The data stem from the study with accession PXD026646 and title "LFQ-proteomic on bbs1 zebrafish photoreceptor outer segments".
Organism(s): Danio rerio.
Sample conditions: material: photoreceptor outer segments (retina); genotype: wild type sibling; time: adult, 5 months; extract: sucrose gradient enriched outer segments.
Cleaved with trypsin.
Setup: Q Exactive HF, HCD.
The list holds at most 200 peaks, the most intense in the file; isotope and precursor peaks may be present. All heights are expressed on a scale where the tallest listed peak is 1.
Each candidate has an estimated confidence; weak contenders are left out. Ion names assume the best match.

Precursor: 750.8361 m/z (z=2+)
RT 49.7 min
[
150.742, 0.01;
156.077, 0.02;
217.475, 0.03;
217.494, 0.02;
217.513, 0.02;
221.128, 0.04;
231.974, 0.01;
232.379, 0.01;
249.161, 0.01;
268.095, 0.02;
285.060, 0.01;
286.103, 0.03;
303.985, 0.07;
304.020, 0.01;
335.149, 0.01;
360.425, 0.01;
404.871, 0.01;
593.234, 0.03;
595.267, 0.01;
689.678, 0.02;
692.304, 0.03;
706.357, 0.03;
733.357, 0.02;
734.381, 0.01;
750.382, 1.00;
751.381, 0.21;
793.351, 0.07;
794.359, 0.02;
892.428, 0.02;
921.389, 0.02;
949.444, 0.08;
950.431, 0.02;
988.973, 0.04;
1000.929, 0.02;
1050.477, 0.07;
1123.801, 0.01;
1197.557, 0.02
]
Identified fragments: 335.149 y(2); 593.234 y(4); 692.304 y(5); 793.351 y(6); 892.428 y(7); 949.444 y(8); 1050.477 y(9); 1197.557 y(10); 286.103 b(3)-H2O; 794.359 y(6) isotope
Assignment: DTSFTGVTVEEC[Carbamidomethyl]R - secure, 99%
Theoretical neutral mass: 1499.6562 Da
Precursor error: +0.9 ppm
Share of listed intensity explained: 18%
Bond coverage: 8 of 12
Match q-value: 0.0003
Measured neutral mass: 1499.658 Da
Stretches of unproven order: D1-S3, C12-R13